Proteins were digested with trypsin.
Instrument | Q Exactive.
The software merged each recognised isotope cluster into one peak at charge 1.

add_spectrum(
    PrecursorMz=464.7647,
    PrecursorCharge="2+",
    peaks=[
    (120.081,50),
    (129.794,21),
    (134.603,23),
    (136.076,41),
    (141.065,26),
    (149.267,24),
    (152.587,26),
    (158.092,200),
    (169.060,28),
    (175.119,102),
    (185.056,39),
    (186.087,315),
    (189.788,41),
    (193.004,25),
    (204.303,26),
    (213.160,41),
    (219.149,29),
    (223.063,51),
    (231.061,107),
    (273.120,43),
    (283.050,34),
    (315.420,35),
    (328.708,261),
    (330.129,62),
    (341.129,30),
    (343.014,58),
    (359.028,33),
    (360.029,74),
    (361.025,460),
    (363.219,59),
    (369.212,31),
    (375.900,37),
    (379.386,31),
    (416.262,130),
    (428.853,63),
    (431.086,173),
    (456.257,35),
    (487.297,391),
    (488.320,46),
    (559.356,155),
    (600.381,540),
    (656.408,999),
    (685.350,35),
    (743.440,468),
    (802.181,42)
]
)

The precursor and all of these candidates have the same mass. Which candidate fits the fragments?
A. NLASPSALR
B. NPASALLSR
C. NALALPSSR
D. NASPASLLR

NASPASLLR, choice D. Series b and y, matched ions: 1 for A, 3 for B, 3 for C and 8 for D.

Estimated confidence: very strong, 99%
Labelled peaks: y6 (656.408), y7 (743.440), b2 (186.087), y6^2 (328.708), a2 (158.092), y5 (559.356), y1 (175.119), y7-H2O^2 (363.219), y4 (488.320), b3 (273.120), int(PASL) (369.212), b2-NH3 (169.060)